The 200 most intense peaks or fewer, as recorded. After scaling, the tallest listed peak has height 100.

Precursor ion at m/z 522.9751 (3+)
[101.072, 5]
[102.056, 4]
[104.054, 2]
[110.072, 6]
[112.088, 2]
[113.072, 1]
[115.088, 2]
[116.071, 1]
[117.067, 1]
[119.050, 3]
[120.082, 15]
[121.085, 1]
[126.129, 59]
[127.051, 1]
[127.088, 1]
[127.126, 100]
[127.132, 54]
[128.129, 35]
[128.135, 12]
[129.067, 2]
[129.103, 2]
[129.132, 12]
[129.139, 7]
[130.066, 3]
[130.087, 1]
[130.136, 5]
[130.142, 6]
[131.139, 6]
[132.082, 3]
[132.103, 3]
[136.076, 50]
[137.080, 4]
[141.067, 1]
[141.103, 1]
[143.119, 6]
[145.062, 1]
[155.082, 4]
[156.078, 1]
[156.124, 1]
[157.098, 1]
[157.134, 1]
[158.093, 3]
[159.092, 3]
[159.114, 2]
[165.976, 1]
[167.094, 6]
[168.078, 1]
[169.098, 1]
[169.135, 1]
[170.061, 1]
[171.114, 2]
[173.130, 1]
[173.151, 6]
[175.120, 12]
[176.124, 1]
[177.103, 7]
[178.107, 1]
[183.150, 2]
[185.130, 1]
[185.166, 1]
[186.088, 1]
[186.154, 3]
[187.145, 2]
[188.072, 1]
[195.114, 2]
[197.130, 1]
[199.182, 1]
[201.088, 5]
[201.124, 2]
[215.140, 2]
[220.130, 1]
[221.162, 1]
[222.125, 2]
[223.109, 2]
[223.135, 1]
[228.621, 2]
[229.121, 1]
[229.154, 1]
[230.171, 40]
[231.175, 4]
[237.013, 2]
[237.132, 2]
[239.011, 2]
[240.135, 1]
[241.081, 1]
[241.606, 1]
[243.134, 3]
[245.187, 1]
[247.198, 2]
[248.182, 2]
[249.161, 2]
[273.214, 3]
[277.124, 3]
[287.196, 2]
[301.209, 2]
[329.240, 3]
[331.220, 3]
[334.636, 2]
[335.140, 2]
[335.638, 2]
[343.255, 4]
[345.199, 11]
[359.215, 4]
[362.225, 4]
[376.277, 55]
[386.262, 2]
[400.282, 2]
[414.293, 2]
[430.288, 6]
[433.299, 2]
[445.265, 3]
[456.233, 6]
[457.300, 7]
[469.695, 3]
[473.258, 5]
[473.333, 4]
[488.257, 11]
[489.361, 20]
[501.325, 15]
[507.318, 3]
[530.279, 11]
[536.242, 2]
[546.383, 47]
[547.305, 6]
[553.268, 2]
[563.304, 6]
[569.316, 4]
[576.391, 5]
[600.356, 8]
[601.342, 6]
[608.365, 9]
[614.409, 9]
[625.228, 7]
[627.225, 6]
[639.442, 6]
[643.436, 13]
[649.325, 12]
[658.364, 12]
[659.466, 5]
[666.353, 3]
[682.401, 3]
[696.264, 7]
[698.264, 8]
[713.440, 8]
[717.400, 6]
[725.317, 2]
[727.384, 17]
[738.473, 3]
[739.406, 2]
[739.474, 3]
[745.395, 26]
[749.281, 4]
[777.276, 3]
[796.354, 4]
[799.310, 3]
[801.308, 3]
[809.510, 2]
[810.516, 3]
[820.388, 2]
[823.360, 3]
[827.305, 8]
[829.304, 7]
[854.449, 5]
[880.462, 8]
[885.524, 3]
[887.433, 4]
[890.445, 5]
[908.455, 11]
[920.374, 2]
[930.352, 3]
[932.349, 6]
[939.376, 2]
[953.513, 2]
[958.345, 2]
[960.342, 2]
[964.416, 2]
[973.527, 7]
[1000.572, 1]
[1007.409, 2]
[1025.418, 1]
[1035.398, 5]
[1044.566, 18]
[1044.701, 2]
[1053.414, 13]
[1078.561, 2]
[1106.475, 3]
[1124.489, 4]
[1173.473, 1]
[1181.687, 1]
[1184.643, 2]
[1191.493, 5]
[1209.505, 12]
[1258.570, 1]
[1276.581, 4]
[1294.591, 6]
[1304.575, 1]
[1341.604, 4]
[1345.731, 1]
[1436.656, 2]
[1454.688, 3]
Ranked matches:
* (tmt)-EEIGSYLGLK(tmt) (almost certain, 99%)
Elemental formula: C66[13C]8H121N13[15N]2O21 | Explained intensity: 52% | Bonds covered: 9 of 9 | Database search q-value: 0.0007 | Observed mass: 1565.903 Da
Marked peaks: 102.056 imm E, 126.129 reporter, 127.126 reporter, 127.132 reporter, 128.129 reporter, 128.135 reporter, 129.132 reporter, 129.139 reporter, 130.136 reporter, 130.142 reporter, 131.139 reporter, 136.076 imm Y, 137.080 imm Y 13C, 230.171 cleaved tag, 231.175 cleaved tag 13C, 245.187 y2^2, 331.220 a1, 359.215 b1, 376.277 y1, 488.257 b2, 489.361 y2, 546.383 y3, 601.342 b3, 658.364 b4, 659.466 y4, 717.400 a5, 727.384 b5-H2O, 745.395 b5, 880.462 a6, 890.445 b6-H2O, 908.455 b6, 1078.561 b8

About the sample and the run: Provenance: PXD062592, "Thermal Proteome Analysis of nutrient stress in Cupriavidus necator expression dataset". Species sampled: Cupriavidus necator H16. Experimental condition: strain: H16; material: cells. Digestion enzyme: trypsin. Recorded on Q Exactive. Processing: isotope clusters collapsed and converted to charge 1; other peaks left as measured.